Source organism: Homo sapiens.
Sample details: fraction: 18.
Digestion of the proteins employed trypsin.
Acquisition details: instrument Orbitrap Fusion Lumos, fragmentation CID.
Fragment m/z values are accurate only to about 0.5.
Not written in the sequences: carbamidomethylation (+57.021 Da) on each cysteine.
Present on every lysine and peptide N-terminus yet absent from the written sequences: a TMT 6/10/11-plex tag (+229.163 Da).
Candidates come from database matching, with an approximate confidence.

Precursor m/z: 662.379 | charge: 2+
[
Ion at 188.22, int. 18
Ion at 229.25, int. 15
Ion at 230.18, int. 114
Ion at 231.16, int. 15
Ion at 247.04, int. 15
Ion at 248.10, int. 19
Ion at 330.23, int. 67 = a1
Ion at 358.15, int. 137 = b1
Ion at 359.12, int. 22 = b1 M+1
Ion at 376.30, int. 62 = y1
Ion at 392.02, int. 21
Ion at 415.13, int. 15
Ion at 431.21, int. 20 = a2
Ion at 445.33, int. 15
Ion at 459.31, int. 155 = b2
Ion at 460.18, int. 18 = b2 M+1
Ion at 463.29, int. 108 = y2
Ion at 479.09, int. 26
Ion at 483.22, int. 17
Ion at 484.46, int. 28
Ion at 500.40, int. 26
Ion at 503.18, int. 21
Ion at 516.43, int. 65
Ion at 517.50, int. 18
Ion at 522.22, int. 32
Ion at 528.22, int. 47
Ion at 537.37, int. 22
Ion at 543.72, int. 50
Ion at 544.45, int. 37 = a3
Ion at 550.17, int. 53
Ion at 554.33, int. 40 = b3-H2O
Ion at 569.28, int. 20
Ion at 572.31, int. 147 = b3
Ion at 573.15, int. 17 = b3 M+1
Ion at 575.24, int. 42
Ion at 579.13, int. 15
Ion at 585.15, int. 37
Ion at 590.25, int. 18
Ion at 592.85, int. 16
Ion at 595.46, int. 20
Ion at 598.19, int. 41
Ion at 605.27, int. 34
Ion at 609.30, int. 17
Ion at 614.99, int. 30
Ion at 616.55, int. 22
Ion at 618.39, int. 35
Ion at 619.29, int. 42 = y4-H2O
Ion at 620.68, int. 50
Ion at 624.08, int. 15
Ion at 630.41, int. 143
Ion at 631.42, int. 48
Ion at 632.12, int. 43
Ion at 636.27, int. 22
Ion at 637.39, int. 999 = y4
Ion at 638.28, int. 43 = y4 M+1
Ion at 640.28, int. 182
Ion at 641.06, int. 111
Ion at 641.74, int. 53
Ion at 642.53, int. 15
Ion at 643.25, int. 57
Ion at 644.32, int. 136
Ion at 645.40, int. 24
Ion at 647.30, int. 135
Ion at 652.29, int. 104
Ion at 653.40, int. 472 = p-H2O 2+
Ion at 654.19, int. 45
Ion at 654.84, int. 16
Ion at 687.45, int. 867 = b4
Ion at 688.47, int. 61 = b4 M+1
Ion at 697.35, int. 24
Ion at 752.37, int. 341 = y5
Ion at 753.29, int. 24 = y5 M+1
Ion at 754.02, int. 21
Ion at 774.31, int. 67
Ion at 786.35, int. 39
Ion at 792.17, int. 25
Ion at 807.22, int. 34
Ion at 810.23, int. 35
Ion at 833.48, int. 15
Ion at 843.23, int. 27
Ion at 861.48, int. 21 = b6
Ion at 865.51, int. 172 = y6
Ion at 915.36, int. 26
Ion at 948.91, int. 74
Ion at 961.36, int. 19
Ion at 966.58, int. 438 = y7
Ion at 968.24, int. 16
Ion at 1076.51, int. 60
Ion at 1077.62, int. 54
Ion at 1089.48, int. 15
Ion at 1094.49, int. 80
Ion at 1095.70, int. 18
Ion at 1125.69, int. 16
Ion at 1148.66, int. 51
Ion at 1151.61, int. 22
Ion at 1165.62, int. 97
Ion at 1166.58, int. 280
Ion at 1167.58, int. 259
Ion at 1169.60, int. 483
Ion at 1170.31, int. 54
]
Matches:
1. QTIDSSSK (prob. 99%)
Chemical formula: C50[13C]8H100N12[15N]2O20
Explained intensity: 51%
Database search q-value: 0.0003
Protein: Very large A-kinase anchor protein (CRYBG3, Q68DQ2)
Protein positions: 478-485
Stretches of unproven order: none